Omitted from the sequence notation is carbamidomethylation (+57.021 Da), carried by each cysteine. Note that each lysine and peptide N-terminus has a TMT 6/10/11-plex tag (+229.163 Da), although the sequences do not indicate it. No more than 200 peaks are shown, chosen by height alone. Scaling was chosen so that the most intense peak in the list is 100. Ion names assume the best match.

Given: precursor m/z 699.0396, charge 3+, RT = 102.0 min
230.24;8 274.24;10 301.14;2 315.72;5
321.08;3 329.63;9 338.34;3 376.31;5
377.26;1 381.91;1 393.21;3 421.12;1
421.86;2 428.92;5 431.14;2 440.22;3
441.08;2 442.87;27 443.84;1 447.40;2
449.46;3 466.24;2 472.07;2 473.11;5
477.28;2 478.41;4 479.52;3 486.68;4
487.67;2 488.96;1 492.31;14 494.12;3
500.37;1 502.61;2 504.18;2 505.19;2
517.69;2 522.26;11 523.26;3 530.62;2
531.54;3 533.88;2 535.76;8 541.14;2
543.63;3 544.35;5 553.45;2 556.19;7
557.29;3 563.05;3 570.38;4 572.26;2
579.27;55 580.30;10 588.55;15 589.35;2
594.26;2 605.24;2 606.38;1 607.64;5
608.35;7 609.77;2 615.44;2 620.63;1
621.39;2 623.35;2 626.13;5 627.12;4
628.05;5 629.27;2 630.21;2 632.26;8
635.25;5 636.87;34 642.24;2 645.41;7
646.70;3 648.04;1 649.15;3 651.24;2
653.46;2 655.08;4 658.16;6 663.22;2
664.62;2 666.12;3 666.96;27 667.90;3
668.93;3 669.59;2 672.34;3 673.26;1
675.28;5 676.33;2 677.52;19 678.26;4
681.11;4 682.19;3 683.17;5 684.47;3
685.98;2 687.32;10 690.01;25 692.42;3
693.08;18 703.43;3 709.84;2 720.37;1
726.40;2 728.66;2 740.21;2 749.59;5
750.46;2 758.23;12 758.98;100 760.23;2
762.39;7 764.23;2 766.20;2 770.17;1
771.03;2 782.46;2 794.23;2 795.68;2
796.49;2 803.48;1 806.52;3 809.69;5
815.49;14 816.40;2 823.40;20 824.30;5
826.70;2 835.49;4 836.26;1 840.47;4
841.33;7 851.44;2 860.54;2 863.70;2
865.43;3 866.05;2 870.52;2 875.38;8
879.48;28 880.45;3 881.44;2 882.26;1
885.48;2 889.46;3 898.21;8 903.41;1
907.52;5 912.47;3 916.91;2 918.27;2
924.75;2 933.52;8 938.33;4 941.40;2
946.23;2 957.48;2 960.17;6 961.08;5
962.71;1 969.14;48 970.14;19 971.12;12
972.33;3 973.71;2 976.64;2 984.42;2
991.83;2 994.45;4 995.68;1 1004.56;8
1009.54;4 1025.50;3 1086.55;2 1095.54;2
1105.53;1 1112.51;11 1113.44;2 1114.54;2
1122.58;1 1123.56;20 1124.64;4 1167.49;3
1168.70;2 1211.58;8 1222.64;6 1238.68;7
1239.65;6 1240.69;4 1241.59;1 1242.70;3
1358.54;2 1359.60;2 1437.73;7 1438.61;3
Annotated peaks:
mz,ion
579.27,y4
823.40,y6
938.33,y7
1025.50,y8
1112.51,y9
1211.58,y10
1437.73,y12
898.21,y13 2+
329.63,b2 2+
442.87,b4 2+
492.31,b5 2+
636.87,b8 2+
758.98,b10 2+
815.49,b11 2+
879.48,b12 2+
580.30,y4 isotope
824.30,y6 isotope
1113.44,y9 isotope
1438.61,y12 isotope
Proposed peptides:
#1 AKPEVSSDEDIQYR, 99%
Mods: only the fixed ones | Monoisotopic mass: 2094.0999 Da | Explained intensity: 33% | Bonds covered: 10 of 13 | Source protein: Trifunctional enzyme subunit alpha, mitochondrial (Hadha, Q64428) | Position in protein: 663-676 | Taxon: Rattus norvegicus | Measured neutral mass: 2094.097 Da | Peptide ends: one end was not made by the enzyme | Residues the ladder does not order: P3-E4, E9-D10, Y13-R14

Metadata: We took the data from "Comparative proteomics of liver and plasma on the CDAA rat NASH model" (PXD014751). Sample from Rattus norvegicus. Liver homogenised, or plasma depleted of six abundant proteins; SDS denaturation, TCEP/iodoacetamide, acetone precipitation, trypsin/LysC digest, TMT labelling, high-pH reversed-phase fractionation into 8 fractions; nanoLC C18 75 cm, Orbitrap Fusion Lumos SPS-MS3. The sample: strain: Han Wistar (RjHan:WI); time: 12 weeks on diet; diet: CDAA and CSAA animals mixed in one TMT plex. The proteins had been digested by trypsin. Setup: Orbitrap Fusion Lumos, CID. Fragment masses are of low resolution, good to about 0.5 m/z.